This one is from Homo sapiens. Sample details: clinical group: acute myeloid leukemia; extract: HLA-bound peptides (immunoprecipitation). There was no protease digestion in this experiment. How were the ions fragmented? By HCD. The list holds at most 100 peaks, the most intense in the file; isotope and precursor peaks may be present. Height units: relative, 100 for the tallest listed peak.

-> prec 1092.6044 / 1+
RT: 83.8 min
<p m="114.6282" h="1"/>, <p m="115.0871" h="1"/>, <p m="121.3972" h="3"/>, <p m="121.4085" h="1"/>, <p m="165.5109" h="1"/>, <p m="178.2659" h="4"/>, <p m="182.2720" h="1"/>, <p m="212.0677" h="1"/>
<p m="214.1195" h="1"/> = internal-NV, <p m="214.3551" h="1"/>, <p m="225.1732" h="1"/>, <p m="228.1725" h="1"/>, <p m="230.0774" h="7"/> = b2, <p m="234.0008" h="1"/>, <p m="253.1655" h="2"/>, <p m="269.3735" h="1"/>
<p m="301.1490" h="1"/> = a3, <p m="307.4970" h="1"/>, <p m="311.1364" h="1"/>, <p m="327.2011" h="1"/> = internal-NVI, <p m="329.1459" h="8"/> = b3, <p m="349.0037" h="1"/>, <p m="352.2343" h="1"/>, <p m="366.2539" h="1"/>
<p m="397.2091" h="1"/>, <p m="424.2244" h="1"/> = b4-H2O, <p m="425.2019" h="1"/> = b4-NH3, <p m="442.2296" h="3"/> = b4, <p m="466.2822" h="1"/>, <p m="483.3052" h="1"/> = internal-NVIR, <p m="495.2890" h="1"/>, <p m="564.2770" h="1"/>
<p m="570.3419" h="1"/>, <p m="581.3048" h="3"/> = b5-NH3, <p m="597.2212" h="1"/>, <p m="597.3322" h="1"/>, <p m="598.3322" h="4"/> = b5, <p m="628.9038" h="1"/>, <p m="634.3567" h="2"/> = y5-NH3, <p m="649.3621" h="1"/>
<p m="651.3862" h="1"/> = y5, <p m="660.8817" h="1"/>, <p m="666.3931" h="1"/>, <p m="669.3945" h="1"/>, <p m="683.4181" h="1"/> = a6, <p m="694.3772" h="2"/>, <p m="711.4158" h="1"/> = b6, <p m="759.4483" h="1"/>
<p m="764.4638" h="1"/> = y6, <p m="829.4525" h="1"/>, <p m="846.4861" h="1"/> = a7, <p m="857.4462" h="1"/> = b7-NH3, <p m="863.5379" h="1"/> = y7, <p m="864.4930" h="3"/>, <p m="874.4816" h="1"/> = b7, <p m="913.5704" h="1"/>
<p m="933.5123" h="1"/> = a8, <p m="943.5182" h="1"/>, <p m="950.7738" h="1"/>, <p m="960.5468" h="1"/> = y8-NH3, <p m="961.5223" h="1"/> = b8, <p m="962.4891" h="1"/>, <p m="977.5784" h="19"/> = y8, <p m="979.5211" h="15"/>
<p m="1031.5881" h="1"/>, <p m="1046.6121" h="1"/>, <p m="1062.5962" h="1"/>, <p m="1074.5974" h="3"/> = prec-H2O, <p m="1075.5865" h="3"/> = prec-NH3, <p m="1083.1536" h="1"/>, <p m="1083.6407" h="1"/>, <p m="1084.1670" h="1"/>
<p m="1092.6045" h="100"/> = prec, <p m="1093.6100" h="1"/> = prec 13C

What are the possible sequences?
DNVIRIYSL - 0.99